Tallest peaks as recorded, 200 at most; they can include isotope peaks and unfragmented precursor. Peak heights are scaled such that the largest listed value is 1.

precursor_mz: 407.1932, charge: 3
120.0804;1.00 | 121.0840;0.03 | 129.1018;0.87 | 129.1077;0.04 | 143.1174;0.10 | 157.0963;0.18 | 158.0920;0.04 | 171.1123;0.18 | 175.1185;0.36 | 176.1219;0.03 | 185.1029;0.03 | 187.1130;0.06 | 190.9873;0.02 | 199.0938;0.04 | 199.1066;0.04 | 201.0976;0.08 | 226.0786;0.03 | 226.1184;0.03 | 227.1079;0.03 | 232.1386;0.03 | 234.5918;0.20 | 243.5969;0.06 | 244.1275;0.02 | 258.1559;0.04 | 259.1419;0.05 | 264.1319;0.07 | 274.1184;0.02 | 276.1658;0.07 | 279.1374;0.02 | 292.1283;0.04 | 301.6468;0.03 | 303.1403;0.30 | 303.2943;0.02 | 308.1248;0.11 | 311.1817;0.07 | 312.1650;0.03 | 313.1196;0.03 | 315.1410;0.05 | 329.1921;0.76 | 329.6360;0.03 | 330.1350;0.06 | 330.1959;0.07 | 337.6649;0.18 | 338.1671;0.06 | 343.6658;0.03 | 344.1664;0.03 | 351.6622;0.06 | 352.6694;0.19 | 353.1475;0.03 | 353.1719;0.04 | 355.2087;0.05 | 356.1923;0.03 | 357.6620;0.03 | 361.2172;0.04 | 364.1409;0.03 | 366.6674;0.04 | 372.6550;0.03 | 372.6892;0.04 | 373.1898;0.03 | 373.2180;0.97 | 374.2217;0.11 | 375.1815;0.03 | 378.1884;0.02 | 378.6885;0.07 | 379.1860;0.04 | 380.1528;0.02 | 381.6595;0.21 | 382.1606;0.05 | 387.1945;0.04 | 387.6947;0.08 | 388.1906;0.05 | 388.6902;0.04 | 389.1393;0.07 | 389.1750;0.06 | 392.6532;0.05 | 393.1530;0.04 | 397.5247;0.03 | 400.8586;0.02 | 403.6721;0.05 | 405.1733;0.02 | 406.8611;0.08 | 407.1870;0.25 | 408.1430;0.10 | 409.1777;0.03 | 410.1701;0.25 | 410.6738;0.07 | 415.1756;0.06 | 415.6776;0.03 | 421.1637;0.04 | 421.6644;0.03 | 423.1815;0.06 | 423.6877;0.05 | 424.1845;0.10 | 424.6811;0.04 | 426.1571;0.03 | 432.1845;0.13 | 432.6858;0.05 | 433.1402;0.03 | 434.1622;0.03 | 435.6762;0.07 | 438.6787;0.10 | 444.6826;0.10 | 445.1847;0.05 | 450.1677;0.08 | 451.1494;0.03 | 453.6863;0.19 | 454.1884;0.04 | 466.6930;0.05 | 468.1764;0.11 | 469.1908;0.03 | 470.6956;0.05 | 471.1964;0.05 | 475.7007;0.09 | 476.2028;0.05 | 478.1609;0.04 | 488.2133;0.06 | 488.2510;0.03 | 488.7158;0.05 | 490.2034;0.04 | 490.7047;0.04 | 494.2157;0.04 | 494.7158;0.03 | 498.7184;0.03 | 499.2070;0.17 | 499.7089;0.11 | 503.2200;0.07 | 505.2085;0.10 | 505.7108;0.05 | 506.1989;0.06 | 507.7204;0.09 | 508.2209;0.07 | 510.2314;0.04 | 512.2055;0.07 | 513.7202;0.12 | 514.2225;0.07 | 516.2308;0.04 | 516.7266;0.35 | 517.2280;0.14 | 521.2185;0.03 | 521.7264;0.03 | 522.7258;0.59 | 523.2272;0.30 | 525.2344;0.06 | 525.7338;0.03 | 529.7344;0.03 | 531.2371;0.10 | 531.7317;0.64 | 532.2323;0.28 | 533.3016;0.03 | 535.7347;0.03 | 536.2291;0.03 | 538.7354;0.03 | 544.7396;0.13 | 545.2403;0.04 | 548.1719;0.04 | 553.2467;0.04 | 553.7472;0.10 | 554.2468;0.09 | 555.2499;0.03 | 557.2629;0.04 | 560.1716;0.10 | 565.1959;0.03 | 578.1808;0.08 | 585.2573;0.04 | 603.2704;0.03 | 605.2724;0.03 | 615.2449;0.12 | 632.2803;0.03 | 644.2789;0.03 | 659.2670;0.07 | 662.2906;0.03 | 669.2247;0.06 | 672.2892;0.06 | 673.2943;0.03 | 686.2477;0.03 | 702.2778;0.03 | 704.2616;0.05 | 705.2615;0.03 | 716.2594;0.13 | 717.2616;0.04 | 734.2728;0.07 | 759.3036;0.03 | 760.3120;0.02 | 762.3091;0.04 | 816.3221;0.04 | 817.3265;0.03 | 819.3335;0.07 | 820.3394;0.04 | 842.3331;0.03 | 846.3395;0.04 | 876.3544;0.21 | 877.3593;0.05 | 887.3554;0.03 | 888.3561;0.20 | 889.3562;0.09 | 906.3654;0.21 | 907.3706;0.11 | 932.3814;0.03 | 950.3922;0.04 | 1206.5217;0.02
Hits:
* LGVSGFFDPTR, carrying an aluminium ion in place of three protons (+23.958 Da) at an undetermined site, probability 0.90
Labelled peaks: {"175.12": "y1", "276.17": "y2", "373.22": "y3", "187.11": "y3++", "512.21": "y4", "659.27": "y5", "330.14": "y5++", "403.67": "y6++", "432.18": "y7++", "950.39": "y8", "475.70": "y8++", "525.23": "y9++", "553.75": "y10++", "171.11": "b2", "158.09": "y1-NH3", "258.16": "y2-H2O", "259.14": "y2-NH3", "355.21": "y3-H2O", "356.19": "y3-NH3", "846.34": "y7-NH3", "423.18": "y7-H2O++", "932.38": "y8-H2O", "466.69": "y8-H2O++", "516.23": "y9-H2O++", "544.74": "y10-H2O++", "143.12": "a2", "226.12": "int GVS-H2O", "244.13": "int GVS", "274.12": "int SGF-H2O", "292.13": "int SGF", "120.08": "imm F", "121.08": "imm F iso1", "176.12": "y1 iso1", "374.22": "y3 iso1", "432.69": "y7++ iso1", "476.20": "y8++ iso1", "525.73": "y9++ iso1", "545.24": "y10-H2O++ iso1", "554.25": "y10++ iso1"}

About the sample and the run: Source organism: Nitrososphaera viennensis EN76. Conditions of this sample: strain: EN76; material: membrane protein complex (ammonia monooxygenase band); treatment: DSSO cross-linking; medium: freshwater medium with ammonium chloride and pyruvate, continuous culture; extract: DDM membrane extract, BN-PAGE band 7. For digestion, trypsin was used. Spectra from Q Exactive HF, fragmentation method HCD.